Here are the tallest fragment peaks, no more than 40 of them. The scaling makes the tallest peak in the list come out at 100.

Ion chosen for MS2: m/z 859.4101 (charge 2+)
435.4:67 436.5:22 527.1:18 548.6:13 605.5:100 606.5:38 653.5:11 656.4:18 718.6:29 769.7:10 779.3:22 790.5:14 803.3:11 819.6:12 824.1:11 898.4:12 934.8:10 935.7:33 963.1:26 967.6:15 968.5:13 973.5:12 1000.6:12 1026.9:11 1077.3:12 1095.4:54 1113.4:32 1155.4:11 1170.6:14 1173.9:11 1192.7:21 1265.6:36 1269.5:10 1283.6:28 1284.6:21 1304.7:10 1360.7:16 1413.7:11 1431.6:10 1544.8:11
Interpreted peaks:
435.4: y3
436.5: y3 M+1
527.1: b4
548.6: y4
605.5: y5
606.5: y5 M+1
656.4: b5
718.6: y6
819.6: y7
934.8: y8
1000.6: b8
1095.4: b9-H2O
1113.4: b9
1170.6: b10
1265.6: b11-H2O
1283.6: b11
1284.6: b11 M+1
1304.7: y11
1413.7: b12-NH3
Putative IDs:
- DM(ox)C(triox)LEKDTLGLFLR (prob. 85%)
Mods: oxidation on M2 and trioxidation on C3
Molecular formula: C72H120N18O26S2
Theoretical neutral mass: 1716.8063 Da
Matched intensity: 64%
Backbone bonds with an ion: 9 of 13
From protein: U5 small nuclear ribonucleoprotein 200 kDa helicase (SNRNP200, O75643)
Protein positions: 740-753
Species: Homo sapiens
Order not fixed by the main ion series: D1-C3, F12-R14

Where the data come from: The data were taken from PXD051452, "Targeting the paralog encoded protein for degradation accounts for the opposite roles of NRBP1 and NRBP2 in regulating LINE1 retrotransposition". The sample comes from Homo sapiens. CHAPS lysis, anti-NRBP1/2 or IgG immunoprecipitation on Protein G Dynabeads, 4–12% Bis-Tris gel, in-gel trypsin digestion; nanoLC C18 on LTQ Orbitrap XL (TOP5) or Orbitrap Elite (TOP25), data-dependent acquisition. Sample conditions: strain: MCF-7; material: cells; extract: immunoprecipitate, in-gel trypsin digest. The proteins had been digested by trypsin. Fragments were measured at unit resolution, so match them within 0.5 m/z.